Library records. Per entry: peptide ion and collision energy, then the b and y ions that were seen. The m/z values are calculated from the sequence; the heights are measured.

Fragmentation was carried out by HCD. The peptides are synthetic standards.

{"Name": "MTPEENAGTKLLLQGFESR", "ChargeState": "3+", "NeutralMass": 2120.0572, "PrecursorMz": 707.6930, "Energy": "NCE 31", "mz_values": [944.992, 723.342, 896.465, 836.426, 831.944, 595.283, 175.119, 233.095, 949.510, 1062.594, 767.423, 643.326, 995.516, 262.151, 1190.689, 710.401, 391.194, 674.883], "intensity_values": [100, 34, 31, 30, 30, 26, 23, 20, 16, 15, 13, 12, 12, 12, 7, 7, 6, 5], "ion": ["y17^2", "y6", "y16^2", "y7", "y15^2", "y5", "y1", "b2", "y8", "y9", "y14^2", "b12^2", "y18^2", "y2", "y10", "y13^2", "y3", "y12^2"]}

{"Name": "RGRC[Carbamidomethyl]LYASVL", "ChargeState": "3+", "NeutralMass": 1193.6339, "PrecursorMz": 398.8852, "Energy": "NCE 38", "mz_values": [132.102, 403.708, 482.743, 439.227, 322.176, 265.634, 877.446, 185.619, 806.409, 964.478, 214.130, 643.346, 231.170], "intensity_values": [100, 46, 35, 32, 19, 18, 12, 6, 5, 4, 3, 3, 3], "ion": ["y1", "b6^2", "b8^2", "b7^2", "b5^2", "b4^2", "b7", "b3^2", "b6", "b8", "b2", "b5", "y2"]}

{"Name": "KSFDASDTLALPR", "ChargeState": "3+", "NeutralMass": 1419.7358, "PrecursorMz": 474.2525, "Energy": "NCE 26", "mz_values": [456.293, 852.373, 385.256, 751.326, 569.377, 272.172, 965.457, 549.267, 175.119, 670.425, 426.690, 478.230, 636.299, 1036.495, 285.192, 363.203, 193.132], "intensity_values": [100, 34, 24, 20, 19, 18, 7, 6, 5, 5, 5, 4, 4, 3, 2, 1, 1], "ion": ["y4", "b8", "y3", "b7", "y5", "y2", "b9", "b5", "y1", "y6", "b8^2", "b4", "b6", "b10", "y5^2", "b3", "y3^2"]}

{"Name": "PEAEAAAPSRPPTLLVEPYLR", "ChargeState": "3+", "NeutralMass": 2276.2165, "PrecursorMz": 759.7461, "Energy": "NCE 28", "mz_values": [819.472, 890.509, 1026.068, 926.028, 854.991, 227.103, 298.140, 990.549, 427.182, 1090.589, 548.319, 498.219, 569.257, 640.294, 1297.751, 175.119, 649.379, 776.430, 677.362, 770.946, 889.514, 490.743, 694.862, 751.404, 727.430, 980.480, 1002.598, 865.460, 800.938, 638.320, 1103.646, 1200.699, 274.663, 288.203, 995.518, 539.270], "intensity_values": [100, 80, 75, 70, 67, 52, 38, 35, 28, 23, 18, 18, 15, 12, 7, 5, 5, 4, 4, 3, 3, 2, 2, 1, 1, 1, 1, 1, 1, 1, 1, 1, 1, 1, 1, 1], "ion": ["y14^2", "y16^2", "y19^2", "y17^2", "y15^2", "b2", "b3", "y18^2", "b4", "y20^2", "y4", "b5", "b6", "b7", "y11", "y1", "y11^2", "y6", "y5", "y13^2", "y7", "b10^2", "b14^2", "b15^2", "y12^2", "b10", "y8", "b17^2", "b16^2", "b13^2", "y9", "y10", "y4^2", "y2", "b19^2", "b11^2"]}

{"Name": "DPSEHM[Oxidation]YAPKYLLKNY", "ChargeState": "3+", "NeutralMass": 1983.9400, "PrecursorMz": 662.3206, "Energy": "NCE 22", "mz_values": [845.419, 296.124, 778.900, 886.937, 519.803, 947.356, 474.182, 781.371, 843.421, 813.451, 182.081, 724.829, 668.287, 1038.598, 429.162, 710.371, 555.321, 213.087, 424.219, 300.119, 537.303, 438.663, 566.221], "intensity_values": [100, 80, 52, 46, 40, 33, 32, 30, 27, 25, 23, 17, 15, 14, 12, 12, 12, 12, 11, 8, 8, 7, 6], "ion": ["b14^2", "y2", "y12^2", "y14^2", "y8^2", "b8", "b8^2", "b13^2", "y13^2", "y6", "y1", "b12^2", "b11^2", "y8", "b4", "y11^2", "y9^2", "b2", "y3", "b3", "y4", "b7^2", "b5"]}

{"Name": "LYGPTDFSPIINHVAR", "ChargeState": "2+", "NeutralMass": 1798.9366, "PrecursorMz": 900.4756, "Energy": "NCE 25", "mz_values": [762.402, 919.547, 1006.579, 733.891, 1153.648, 843.934, 596.326, 1268.675, 709.410, 881.404, 647.304, 482.283, 1369.722, 794.372, 277.155, 1523.797, 334.176, 345.224, 175.119, 532.277, 1625.832, 1091.541], "intensity_values": [100, 55, 50, 34, 30, 19, 18, 12, 11, 10, 9, 9, 7, 6, 5, 5, 5, 5, 5, 4, 4, 4], "ion": ["y14^2", "y8", "y9", "y13^2", "y10", "y15^2", "y5", "y11", "y6", "b8", "b6", "y4", "y12", "b7", "b2", "y14", "b3", "y3", "y1", "b5", "b15", "b10"]}

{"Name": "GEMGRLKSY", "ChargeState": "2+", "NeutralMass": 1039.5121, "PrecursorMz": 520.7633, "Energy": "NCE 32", "mz_values": [772.413, 854.455, 269.113, 723.415, 430.226, 187.071, 427.731, 182.081, 531.234, 644.318, 859.445, 492.253, 397.208, 386.710, 666.393, 362.211, 510.292, 318.112, 266.121, 375.133], "intensity_values": [100, 94, 65, 65, 61, 50, 49, 44, 19, 13, 10, 10, 8, 5, 4, 3, 3, 2, 2, 1], "ion": ["b7", "y7", "y2", "y6", "b8^2", "b2", "y7^2", "y1", "b5", "b6", "b8", "y8^2", "y3", "b7^2", "y5", "y6^2", "y4", "b3", "b5^2", "b4"]}

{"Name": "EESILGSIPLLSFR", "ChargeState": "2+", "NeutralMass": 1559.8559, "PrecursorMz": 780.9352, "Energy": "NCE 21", "mz_values": [989.578, 1102.662, 732.440, 572.293, 459.209, 932.556, 346.124, 845.524, 409.219, 829.430, 259.092, 322.187, 629.314, 716.346, 175.119, 1215.746, 551.835, 1302.778, 522.303], "intensity_values": [100, 94, 79, 27, 26, 16, 15, 15, 14, 11, 5, 4, 4, 4, 4, 4, 4, 3, 3], "ion": ["y9", "y10", "y6", "b5", "b4", "y8", "b3", "y7", "y3", "b8", "b2", "y2", "b6", "b7", "y1", "y11", "y10^2", "y12", "y4"]}

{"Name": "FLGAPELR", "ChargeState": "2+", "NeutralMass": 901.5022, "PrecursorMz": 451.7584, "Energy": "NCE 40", "mz_values": [642.357, 175.119, 288.203, 514.298, 318.181, 261.160, 755.441, 585.336, 257.653, 417.246], "intensity_values": [100, 62, 38, 31, 16, 14, 12, 5, 4, 4], "ion": ["y6", "y1", "y2", "y4", "b3", "b2", "y7", "y5", "y4^2", "y3"]}

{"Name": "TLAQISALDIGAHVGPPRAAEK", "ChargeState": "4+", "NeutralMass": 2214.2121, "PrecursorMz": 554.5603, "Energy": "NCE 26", "mz_values": [844.958, 901.500, 563.641, 215.139, 709.381, 667.701, 595.325, 601.336, 765.923, 801.442, 651.867, 434.914, 510.951, 534.630, 286.176, 414.235, 644.022, 527.319, 825.458, 397.219, 566.815, 724.399, 531.296, 413.233, 147.113, 705.395, 685.388, 768.436], "intensity_values": [100, 81, 61, 59, 55, 52, 47, 43, 33, 30, 25, 22, 20, 18, 17, 16, 11, 9, 8, 6, 5, 5, 5, 4, 4, 3, 2, 2], "ion": ["y17^2", "y18^2", "y17^3", "b2", "y14^2", "y20^3", "y12^2", "y18^3", "y15^2", "y16^2", "y13^2", "y13^3", "y15^3", "y16^3", "b3", "b4", "y19^3", "b5", "y8", "y12^3", "y11^2", "b15^2", "y10^2", "y8^2", "y1", "y21^3", "b7", "y7"]}